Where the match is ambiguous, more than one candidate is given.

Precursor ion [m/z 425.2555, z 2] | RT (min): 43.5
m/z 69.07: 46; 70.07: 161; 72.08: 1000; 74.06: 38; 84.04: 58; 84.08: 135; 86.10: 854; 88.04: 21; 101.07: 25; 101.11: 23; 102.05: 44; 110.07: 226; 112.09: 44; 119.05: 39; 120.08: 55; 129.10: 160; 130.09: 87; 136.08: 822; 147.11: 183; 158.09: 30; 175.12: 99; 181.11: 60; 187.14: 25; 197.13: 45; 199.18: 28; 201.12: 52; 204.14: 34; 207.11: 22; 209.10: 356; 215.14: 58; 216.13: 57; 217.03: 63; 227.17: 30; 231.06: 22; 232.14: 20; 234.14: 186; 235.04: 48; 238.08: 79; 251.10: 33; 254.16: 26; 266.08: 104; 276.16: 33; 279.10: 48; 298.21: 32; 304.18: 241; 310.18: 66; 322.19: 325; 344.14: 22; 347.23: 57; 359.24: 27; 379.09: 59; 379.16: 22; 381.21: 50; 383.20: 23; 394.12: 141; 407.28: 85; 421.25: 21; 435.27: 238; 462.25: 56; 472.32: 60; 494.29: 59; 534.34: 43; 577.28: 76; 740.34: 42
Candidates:
  ELILAYK - 98%
Modifications: none | Formula: C41H68N8O11 | Error: -5.1 ppm | Explained intensity: 36% | Bond coverage: 4 of 6 | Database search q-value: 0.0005 | From protein: Penicillin-binding protein 1A (mrcA, A0A0K2GID9) | Precursor neutral mass: 848.496 Da
Ions assigned:
m/z 69.07: 46 "unknown"; 70.07: 161 "unknown"; 72.08: 1000 "unknown"; 74.06: 38 "unknown"; 84.04: 58 "Imm-E-H2O"; 84.08: 135 "Imm-K-NH3"; 86.10: 854 "Imm-L/I"; 88.04: 21 "unknown"; 101.07: 25 "unknown"; 101.11: 23 "Imm-K"; 102.05: 44 "a1"; 110.07: 226 "unknown"; 112.09: 44 "unknown"; 119.05: 39 "unknown"; 120.08: 55 "unknown"; 129.10: 160 "y1-H2O"; 130.09: 87 "y1-NH3"; 136.08: 822 "Imm-Y"; 147.11: 183 "y1"; 158.09: 30 "unknown"; 175.12: 99 "unknown"; 181.11: 60 "unknown"; 187.14: 25 "unknown"; 197.13: 45 "unknown"; 199.18: 28 "unknown"; 201.12: 52 "unknown"; 204.14: 34 "unknown"; 207.11: 22 "unknown"; 209.10: 356 "unknown"; 215.14: 58 "a2"; 216.13: 57 "unknown"; 217.03: 63 "unknown"; 227.17: 30 "unknown"; 231.06: 22 "unknown"; 232.14: 20 "unknown"; 234.14: 186 "unknown"; 235.04: 48 "unknown"; 238.08: 79 "unknown"; 251.10: 33 "unknown"; 254.16: 26 "unknown"; 266.08: 104 "unknown"; 276.16: 33 "unknown"; 279.10: 48 "unknown"; 298.21: 32 "ILA internal"; 304.18: 241 "unknown"; 310.18: 66 "y2"; 322.19: 325 "unknown"; 344.14: 22 "unknown"; 347.23: 57 "unknown"; 359.24: 27 "unknown"; 379.09: 59 "unknown"; 379.16: 22 "unknown"; 381.21: 50 "y3"; 383.20: 23 "unknown"; 394.12: 141 "unknown"; 407.28: 85 "unknown"; 421.25: 21 "unknown"; 435.27: 238 "unknown"; 462.25: 56 "unknown"; 472.32: 60 "unknown"; 494.29: 59 "y4"; 534.34: 43 "unknown"; 577.28: 76 "unknown"; 740.34: 42 "unknown"
Likely interfering peptide: HALIVYDDLSK/3 at m/z 425.23, with 209.10 b2 | 234.14 y2 | 322.19 b3 | 347.23 y3 | 435.27 b4 | 462.25 y4 | 534.34 b5 | 577.28 y5

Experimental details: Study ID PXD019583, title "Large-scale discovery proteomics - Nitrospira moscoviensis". The sample was obtained from Nitrospira moscoviensis. The sample: run type: fraction series; strain: M-1; genome: NZ_CP011801.1; material: cells; medium: NOB mineral salts medium with nitrite; setting: membrane bioreactor, steady state; extract: soluble protein fraction, high pH reversed-phase fractionated; fraction: high pH fraction 3. Digestion was done with trypsin. Spectra were acquired on Q Exactive.